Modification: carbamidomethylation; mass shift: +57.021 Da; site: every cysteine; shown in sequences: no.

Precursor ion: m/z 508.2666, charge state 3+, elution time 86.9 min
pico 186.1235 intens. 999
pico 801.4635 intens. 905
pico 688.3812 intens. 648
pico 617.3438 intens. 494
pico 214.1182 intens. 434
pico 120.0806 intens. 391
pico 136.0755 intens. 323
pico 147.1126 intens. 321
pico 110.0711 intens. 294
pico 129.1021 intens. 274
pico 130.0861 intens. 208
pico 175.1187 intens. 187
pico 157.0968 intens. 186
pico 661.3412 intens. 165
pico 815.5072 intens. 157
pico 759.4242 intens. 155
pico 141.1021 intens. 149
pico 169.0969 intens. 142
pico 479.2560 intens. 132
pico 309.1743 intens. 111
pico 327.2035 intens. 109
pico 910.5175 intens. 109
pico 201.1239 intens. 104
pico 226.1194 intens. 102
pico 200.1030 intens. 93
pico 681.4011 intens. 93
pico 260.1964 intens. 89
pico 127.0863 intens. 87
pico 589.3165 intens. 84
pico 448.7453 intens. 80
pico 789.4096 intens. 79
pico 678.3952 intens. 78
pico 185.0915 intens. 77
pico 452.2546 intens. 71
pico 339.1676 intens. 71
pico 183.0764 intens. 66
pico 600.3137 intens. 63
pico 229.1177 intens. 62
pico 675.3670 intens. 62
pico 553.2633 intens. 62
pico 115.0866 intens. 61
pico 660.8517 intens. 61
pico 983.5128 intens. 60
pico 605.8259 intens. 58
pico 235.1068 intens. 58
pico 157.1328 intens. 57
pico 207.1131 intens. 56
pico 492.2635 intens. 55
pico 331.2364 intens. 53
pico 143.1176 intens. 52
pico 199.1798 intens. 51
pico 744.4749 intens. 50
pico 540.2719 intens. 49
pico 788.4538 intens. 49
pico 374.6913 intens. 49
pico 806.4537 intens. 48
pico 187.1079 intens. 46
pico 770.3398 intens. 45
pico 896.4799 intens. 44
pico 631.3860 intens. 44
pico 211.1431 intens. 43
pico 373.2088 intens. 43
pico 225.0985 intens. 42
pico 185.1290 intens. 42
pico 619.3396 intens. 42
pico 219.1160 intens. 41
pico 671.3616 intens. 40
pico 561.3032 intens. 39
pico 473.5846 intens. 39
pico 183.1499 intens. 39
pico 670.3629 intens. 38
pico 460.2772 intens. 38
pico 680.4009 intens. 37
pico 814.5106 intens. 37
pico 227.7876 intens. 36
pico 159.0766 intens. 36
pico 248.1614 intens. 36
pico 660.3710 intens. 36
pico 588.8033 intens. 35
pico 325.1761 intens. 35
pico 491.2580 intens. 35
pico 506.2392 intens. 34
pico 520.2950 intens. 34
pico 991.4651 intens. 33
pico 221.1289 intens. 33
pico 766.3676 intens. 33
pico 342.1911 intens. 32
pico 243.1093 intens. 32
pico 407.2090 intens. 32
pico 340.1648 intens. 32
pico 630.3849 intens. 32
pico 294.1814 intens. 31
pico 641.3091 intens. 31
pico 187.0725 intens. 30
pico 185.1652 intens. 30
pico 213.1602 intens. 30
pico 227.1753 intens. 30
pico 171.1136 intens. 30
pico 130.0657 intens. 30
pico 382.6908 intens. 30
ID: SPQNLSHAVEEALK
Estimated confidence: confident
Other possibilities: none found
Calculated mass: 1521.7787 Da
Intensity explained: 30%
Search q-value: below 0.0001
Protein: Symplekin (Sympk, Q80X82)
Assigned peaks:
  688.3812 y6
  147.1126 y1
  110.0711 imm. H
  129.1021 y1-H2O
  130.0861 y1-NH3
  157.0968 a2
  661.3412 y12-NH3++
  759.4242 y7
  479.2560 y13+++
  260.1964 y2
  589.3165 y5
  448.7453 y8++
  185.0915 b2
  660.8517 y12-H2O++
  983.5128 y9
  605.8259 y11++
  492.2635 y9++
  331.2364 y3
  540.2719 b5
  896.4799 y8
  671.3616 y6-NH3
  460.2772 y4
  382.6908 b7++

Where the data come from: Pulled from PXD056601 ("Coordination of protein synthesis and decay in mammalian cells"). Material from Mus musculus was analysed. The proteins had been digested by trypsin. Fragmentation by HCD; spectra measured on Orbitrap Exploris 480.